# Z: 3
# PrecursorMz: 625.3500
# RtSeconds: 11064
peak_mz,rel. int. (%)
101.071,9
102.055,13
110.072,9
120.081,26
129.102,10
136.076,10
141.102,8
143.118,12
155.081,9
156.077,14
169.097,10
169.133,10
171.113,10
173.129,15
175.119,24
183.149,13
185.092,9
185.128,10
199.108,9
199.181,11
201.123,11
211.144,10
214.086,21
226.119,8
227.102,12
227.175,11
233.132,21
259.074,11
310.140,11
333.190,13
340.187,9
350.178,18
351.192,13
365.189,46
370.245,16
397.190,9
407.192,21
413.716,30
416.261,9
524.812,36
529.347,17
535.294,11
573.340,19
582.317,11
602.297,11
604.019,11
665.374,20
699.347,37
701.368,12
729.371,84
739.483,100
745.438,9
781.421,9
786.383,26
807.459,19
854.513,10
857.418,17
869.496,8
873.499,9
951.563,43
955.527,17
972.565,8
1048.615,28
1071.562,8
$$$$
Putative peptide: M(ox)LSRPQPPPDPLLLQR
ID confidence: very high
Calculated mass: 1873.0244 Da
Mass error: +2.0 ppm
Protein: Fermitin family homolog 3 (FERMT3, Q86UX7)
Protein's organism: Homo sapiens
Precursor neutral mass: 1873.028 Da
Stretches of unproven order: M1-L2, S3-Q6, P11-L12, L14-Q15
What each peak is:
* 101.071 = Q immonium
* 173.129 = int. LS-28
* 175.119 = y_1
* 183.149 = int. PL-28
* 199.181 = int. LL-28
* 201.123 = int. LS
* 211.144 = int. PL
* 226.119 = int. PQ
* 227.175 = int. LL
* 233.132 = a_2
* 310.140 = int. PPD
* 365.189 = b_6^2
* 370.245 = y_6^2
* 407.192 = int. PPPD
* 413.716 = b_7^2
* 416.261 = y_3
* 524.812 = y_9^2
* 529.347 = y_4
* 573.340 = y_10^2
* 604.019 = prec-64^3
* 665.374 = b_6-64
* 729.371 = b_6
* 739.483 = y_6
* 807.459 = y_14^2
* 854.513 = y_7
* 951.563 = y_8
* 1048.615 = y_9
* 1071.562 = b_10-64

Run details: The biological material was derived from Homo sapiens. Conditions of this sample: material: formalin-fixed paraffin-embedded tumor tissue; clinical group: diffuse large B-cell lymphoma; mixed: patient tumor and super-SILAC cell line standard; extract: tryptic peptides, strong anion exchange fractionation. Fragmentation by HCD.